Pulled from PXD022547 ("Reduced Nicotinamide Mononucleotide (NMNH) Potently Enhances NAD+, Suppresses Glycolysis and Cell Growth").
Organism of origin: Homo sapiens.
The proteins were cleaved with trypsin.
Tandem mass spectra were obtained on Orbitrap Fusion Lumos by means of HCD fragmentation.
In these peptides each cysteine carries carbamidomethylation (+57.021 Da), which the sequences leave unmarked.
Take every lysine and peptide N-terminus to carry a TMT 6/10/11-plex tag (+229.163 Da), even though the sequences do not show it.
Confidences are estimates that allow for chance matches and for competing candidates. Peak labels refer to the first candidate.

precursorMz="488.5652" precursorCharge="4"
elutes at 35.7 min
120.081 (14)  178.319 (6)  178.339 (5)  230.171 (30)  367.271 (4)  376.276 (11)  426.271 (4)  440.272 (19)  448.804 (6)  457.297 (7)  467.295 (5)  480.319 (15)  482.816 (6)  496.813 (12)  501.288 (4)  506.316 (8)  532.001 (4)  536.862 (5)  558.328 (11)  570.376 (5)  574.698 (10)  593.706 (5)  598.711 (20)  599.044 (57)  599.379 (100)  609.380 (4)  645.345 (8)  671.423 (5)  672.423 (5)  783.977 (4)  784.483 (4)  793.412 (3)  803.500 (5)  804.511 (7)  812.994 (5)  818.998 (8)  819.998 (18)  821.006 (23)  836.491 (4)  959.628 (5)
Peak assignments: 376.276 [y1 +K]; 367.271 [y2^2 +K]; 959.628 [y4 +PE]; 480.319 [y4^2]; 536.862 [y5^2 +L]; 440.272 [b3^2 +YKE]; 496.813 [b4^2 +L]; 230.171 [cleaved tag]
Potential peptides:
* YKELPEKK - good, 90%
Bonds covered: 4 of 7
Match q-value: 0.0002
Protein: Nucleolar transcription factor 1 (UBTF, P17480)
Location: 150-157
Organism: Homo sapiens
Observed mass: 1950.232 Da